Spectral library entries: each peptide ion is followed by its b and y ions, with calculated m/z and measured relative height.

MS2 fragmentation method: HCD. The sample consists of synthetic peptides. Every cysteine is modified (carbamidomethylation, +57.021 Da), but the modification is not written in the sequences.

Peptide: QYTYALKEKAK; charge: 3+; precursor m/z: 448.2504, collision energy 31
147.11   52 <y1>;
218.15   21 <y2>;
292.13   2 <b2>;
302.19   14 <y5 2+>;
346.24   16 <y3>;
358.74   26 <y6 2+>;
394.26   66 <y7 2+>;
475.29   46 <y4>;
475.79   79 <y8 2+>;
526.31   100 <y9 2+>;
598.82   26 <b10 2+>;
603.38   59 <y5>;
607.84   20 <y10 2+>;
716.47   29 <y6>;
787.50   38 <y7>;
950.57   6 <y8>

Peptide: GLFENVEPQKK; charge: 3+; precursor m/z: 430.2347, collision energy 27
147.11   5 <y1>;
171.11   18 <b2>;
250.66   3 <y4 2+>;
275.21   6 <y2>;
318.18   1 <b3>;
364.72   2 <y6 2+>;
403.27   1 <y3>;
421.74   19 <y7 2+>;
486.26   21 <y8 2+>;
500.32   42 <y4>;
559.80   100 <y9 2+>;
561.27   1 <b5>;
629.36   16 <y5>;
660.34   1 <b6>;
728.43   11 <y6>;
842.47   33 <y7>;
971.52   4 <y8>

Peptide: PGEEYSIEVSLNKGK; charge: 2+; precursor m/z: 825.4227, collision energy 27
147.11   8 <y1>;
155.08   19 <b2>;
204.13   35 <y2>;
284.12   59 <b3>;
332.23   23 <y3>;
413.17   85 <b4>;
446.27   32 <y4>;
559.36   16 <y5>;
576.23   56 <b5>;
619.34   4 <y11 2+>;
646.39   72 <y6>;
663.26   24 <b6>;
683.86   8 <y12 2+>;
745.46   47 <y7>;
748.39   18 <y13 2+>;
752.37   11 <b14 2+>;
776.35   15 <b7>;
776.90   36 <y14 2+>;
874.50   81 <y8>;
905.39   33 <b8>;
987.58   47 <y9>;
1004.46   31 <b9>;
1074.62   100 <y10>;
1091.49   7 <b10>;
1204.57   4 <b11>;
1237.68   64 <y11>;
1318.62   7 <b12>;
1366.72   26 <y12>;
1446.71   9 <b13>;
1495.76   6 <y13>;
1503.73   2 <b14>;
1552.79   14 <y14>

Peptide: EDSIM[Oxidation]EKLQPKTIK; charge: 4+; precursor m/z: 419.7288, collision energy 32
147.11   44 <y1>;
245.08   2 <b2>;
260.20   13 <y2>;
293.70   15 <y5 2+>;
361.24   22 <y3>;
411.24   57 <y10 3+>;
414.27   8 <y7 2+>;
448.94   29 <y11 3+>;
477.95   18 <y12 3+>;
478.32   14 <y8 2+>;
489.34   6 <y4>;
516.29   3 <y13 3+>;
542.84   21 <y9 2+>;
586.39   78 <y5>;
616.36   100 <y10 2+>;
672.90   7 <y11 2+>;
714.45   7 <y6>;
716.42   1 <y12 2+>;
827.53   15 <y7>;
955.63   5 <y8>;
1084.67   1 <y9>

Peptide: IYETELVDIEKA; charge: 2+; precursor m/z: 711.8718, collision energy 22
218.15   24 <y2>;
277.15   100 <b2>;
347.19   16 <y3>;
406.20   38 <b3>;
460.28   11 <y4>;
507.24   12 <b4>;
573.80   7 <y10 2+>;
575.30   39 <y5>;
636.29   17 <b5>;
655.33   16 <y11 2+>;
667.35   8 <b11 2+>;
674.37   30 <y6>;
749.37   14 <b6>;
787.46   29 <y7>;
848.44   15 <b7>;
916.50   20 <y8>;
963.47   7 <b8>;
1017.55   48 <y9>;
1076.55   6 <b9>;
1146.59   82 <y10>;
1205.59   8 <b10>;
1309.65   15 <y11>

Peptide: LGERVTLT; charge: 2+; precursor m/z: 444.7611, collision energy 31
120.07   68 <y1>;
171.11   10 <b2>;
233.15   11 <y2>;
328.69   7 <b6 2+>;
456.26   18 <b4>;
555.32   13 <b5>;
589.37   6 <y5>;
656.37   100 <b6>;
718.41   17 <y6>;
769.46   38 <b7>;
775.43   74 <y7>

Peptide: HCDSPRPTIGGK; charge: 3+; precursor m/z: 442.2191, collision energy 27
147.11   16 <y1>;
204.13   7 <y2>;
261.16   14 <y3>;
286.67   3 <y6 2+>;
298.10   16 <b2>;
374.24   2 <y4>;
377.16   9 <b6 2+>;
413.12   18 <b3>;
413.25   3 <y8 2+>;
456.77   54 <y9 2+>;
476.21   13 <b8 2+>;
500.16   7 <b4>;
514.28   26 <y10 2+>;
532.75   13 <b9 2+>;
561.26   33 <b10 2+>;
572.34   11 <y6>;
589.77   51 <b11 2+>;
594.30   100 <y11 2+>;
825.49   3 <y8>

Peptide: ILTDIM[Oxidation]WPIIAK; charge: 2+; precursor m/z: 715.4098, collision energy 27
147.11   14 <y1>;
218.15   48 <y2>;
227.18   80 <b2>;
328.22   17 <b3>;
331.23   19 <y3>;
437.75   4 <y7 2+>;
443.25   27 <b4>;
444.32   3 <y4>;
494.29   18 <y8 2+>;
541.37   49 <y5>;
551.80   3 <y9 2+>;
556.33   8 <b5>;
602.33   46 <y10 2+>;
658.87   15 <y11 2+>;
703.37   8 <b6>;
727.45   53 <y6>;
874.49   60 <y7>;
889.45   9 <b7>;
986.50   7 <b8>;
987.57   22 <y8>;
1099.59   5 <b9>;
1102.60   33 <y9>;
1203.64   100 <y10>;
1212.67   4 <b10>;
1283.71   2 <b11>;
1316.73   8 <y11>

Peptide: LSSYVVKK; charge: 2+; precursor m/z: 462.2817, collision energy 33
147.11   41 <y1>;
201.12   29 <b2>;
275.21   47 <y2>;
318.71   2 <y5 2+>;
362.22   6 <y6 2+>;
374.28   33 <y3>;
405.74   12 <y7 2+>;
473.34   24 <y4>;
636.41   23 <y5>;
723.44   66 <y6>;
810.47   100 <y7>

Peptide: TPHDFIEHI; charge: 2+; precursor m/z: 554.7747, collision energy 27
132.10   3 <y1>;
199.11   5 <b2>;
269.16   14 <y2>;
336.17   3 <b3>;
398.20   3 <y3>;
451.19   2 <b4>;
455.72   100 <y7 2+>;
489.23   8 <b8 2+>;
504.25   14 <y8 2+>;
511.29   2 <y4>;
658.36   5 <y5>;
711.35   2 <b6>;
773.38   11 <y6>;
840.39   8 <b7>;
910.44   11 <y7>

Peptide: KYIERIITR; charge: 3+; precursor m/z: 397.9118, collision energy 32
175.12   14 <y1>;
276.17   3 <y2>;
329.72   7 <y5 2+>;
389.25   4 <y3>;
394.24   5 <y6 2+>;
450.78   30 <y7 2+>;
502.33   5 <y4>;
532.32   100 <y8 2+>

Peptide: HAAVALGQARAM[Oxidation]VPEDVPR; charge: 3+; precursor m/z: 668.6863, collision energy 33
175.12   7 <y1>;
209.10   100 <b2>;
272.17   9 <y2>;
280.14   25 <b3>;
371.24   56 <y3>;
379.21   18 <b4>;
450.25   9 <b5>;
486.27   8 <y4>;
563.33   5 <b6>;
597.31   2 <b12 2+>;
646.85   3 <b13 2+>;
712.36   11 <y6>;
721.36   13 <y13 2+>;
777.91   14 <y14 2+>;
811.43   2 <y7>;
813.43   34 <y15 2+>;
817.41   6 <b16 2+>;
862.96   23 <y16 2+>;
898.48   74 <y17 2+>;
934.00   42 <y18 2+>;
1029.50   3 <y9>